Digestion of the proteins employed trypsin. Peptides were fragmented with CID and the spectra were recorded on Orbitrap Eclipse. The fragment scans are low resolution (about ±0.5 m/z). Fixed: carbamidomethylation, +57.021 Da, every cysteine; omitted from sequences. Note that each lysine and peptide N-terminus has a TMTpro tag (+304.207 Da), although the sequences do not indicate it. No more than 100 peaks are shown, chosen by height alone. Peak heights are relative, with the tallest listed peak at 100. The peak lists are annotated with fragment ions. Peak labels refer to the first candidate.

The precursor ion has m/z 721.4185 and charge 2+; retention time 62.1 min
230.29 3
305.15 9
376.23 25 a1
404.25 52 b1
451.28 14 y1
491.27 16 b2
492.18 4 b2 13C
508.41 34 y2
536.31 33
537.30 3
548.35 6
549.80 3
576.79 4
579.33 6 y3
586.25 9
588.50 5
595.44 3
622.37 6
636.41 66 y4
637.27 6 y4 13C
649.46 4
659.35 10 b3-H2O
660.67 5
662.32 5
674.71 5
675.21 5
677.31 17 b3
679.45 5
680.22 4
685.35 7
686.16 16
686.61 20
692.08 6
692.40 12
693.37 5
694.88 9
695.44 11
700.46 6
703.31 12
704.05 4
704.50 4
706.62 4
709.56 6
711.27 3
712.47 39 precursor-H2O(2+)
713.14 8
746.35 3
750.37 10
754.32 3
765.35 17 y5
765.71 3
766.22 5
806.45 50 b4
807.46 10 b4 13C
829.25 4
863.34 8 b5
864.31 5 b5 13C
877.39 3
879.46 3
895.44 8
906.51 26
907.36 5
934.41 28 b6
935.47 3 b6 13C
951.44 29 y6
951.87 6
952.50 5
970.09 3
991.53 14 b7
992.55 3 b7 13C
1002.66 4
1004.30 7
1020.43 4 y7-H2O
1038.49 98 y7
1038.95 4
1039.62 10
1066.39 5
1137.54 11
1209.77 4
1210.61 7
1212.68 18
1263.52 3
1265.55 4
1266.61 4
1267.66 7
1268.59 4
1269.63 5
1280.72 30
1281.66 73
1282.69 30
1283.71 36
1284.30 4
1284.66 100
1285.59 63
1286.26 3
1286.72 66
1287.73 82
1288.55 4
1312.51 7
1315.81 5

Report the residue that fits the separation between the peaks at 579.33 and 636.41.
Observed difference: 57.08. Matching residue: glycine (G). Residue mass: 57.02.

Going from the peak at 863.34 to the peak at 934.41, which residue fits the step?
The two peaks differ by 71.07; this matches alanine (A), residue mass 71.04.

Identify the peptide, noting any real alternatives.
VSWEGAGK
Match confidence: high, 99%
Lower-ranked matches: nothing close

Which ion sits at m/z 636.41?
The ion y4 gives the peak at m/z 636.41; it corresponds to the last 4 residues (GAGK), charge 1+.

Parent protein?
Putative membrane protein (KY5_4427c, A0A291QDB9), residues 127 to 134.